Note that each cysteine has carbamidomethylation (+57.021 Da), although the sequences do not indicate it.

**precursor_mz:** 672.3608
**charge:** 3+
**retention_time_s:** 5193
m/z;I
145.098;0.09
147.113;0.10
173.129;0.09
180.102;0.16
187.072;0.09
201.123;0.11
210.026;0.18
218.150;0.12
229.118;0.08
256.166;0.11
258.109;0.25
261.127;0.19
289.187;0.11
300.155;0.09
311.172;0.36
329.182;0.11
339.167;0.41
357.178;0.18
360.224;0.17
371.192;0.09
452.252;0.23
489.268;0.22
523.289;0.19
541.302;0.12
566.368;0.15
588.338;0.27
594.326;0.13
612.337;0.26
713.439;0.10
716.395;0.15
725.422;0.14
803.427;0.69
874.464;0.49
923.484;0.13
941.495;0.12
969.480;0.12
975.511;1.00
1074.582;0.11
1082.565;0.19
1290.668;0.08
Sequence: EGAVLAAIDTVTASQVEAAAK (99%)
Mass error: +1.2 ppm
Share of listed intensity explained: 81%
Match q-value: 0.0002
Source protein: Ucr-2.2 (WBGene00098223, A0A2A6C7M5)
Measured neutral mass: 2014.061 Da
Order taken from the database: E1-G2, L5-A6, D9-T10
Fragment ions: 145.098 is y3++ | 147.113 is y1 | 187.072 is b2 | 201.123 is y2-NH3 | 218.150 is y2 | 229.118 is ID internal | 256.166 is LAA internal | 258.109 is b3 | 289.187 is y3 | 300.155 is AID internal | 329.182 is a4 | 339.167 is b4-H2O | 357.178 is b4 | 360.224 is y4 | 371.192 is AAID internal | 452.252 is b5-H2O | 489.268 is y5 | 523.289 is b6-H2O | 541.302 is b6 | 588.338 is y6 | 594.326 is b7-H2O | 612.337 is b7 | 716.395 is y7 | 725.422 is b8 | 803.427 is y8 | 874.464 is y9 | 923.484 is b10-H2O | 941.495 is b10 | 975.511 is y10 | 1074.582 is y11 | 1290.668 is y13

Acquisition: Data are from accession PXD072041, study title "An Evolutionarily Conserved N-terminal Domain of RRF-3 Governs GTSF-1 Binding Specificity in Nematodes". Species listed for the study: Caenorhabditis briggsae and Pristionchus pacificus. Enzymatic digestion was performed using trypsin. Spectra were recorded on Q Exactive Plus using HCD fragmentation.